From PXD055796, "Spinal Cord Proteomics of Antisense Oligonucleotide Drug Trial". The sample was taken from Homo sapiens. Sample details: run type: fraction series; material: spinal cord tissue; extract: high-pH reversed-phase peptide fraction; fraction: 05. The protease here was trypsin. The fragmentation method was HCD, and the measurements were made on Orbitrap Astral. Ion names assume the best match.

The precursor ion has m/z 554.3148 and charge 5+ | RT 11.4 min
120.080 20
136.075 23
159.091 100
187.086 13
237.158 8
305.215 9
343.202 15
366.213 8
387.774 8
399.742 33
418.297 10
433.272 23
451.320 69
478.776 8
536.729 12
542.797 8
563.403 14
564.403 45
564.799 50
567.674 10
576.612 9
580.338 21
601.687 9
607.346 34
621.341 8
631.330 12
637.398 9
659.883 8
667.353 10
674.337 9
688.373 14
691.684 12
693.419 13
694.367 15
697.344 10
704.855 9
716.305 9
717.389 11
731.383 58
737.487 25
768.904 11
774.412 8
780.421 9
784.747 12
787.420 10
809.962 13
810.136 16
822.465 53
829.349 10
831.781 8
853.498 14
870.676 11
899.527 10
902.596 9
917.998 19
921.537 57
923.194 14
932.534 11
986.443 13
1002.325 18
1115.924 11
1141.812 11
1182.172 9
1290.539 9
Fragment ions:
451.320 → y1
564.403 → y2
343.202 → b4++
399.742 → b5++
899.527 → b6
478.776 → b7++
564.799 → b9++
621.341 → b10++
731.383 → b12++
136.075 → immonium Y
305.215 → cleaved tag
Proposed sequence: [TMTpro]-VGSHITGGDIYGIVSENSLIK[TMTpro]
Conf.: high
PTMs: a TMTpro tag on the N-terminus and a TMTpro tag on K21
Formula: C111[13C]14H205N27[15N]4O38
Error: -1.3 ppm
Explained intensity: 28%
Measured neutral mass: 2766.538 Da
Stretches of unproven order: V1-H4, G8-D9, Y11-G12, I13-L19